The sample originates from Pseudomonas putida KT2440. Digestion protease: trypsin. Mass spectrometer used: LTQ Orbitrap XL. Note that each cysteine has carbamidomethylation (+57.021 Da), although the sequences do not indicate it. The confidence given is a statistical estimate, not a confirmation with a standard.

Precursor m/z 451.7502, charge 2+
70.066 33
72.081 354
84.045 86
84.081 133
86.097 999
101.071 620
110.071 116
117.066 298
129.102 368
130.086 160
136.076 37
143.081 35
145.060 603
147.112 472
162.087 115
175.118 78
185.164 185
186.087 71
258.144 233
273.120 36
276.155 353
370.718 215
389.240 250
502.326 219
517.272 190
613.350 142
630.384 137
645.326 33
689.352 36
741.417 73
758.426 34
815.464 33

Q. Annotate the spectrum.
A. 147.112 [y1 +K], 276.155 [y2 +E], 389.240 [y3 +L], 502.326 [y4 +L], 630.384 [y5 +Q], 815.464 [y7 +GQ], 145.060 [b2 +SG], 273.120 [b3 +Q], 129.102 [y1-H2O], 130.086 [y1-NH3], 258.144 [y2-H2O], 613.350 [y5-NH3], 741.417 [y6-NH3], 370.718 [y6-H2O²⁺], 117.066 [a2], 186.087 [int GQ], 84.045 [immonium E-H2O], 84.081 [immonium K-NH3], 86.097 [immonium L/I], 101.071 [immonium Q]

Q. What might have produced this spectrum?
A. SGQQLLEK
ID confidence: 99%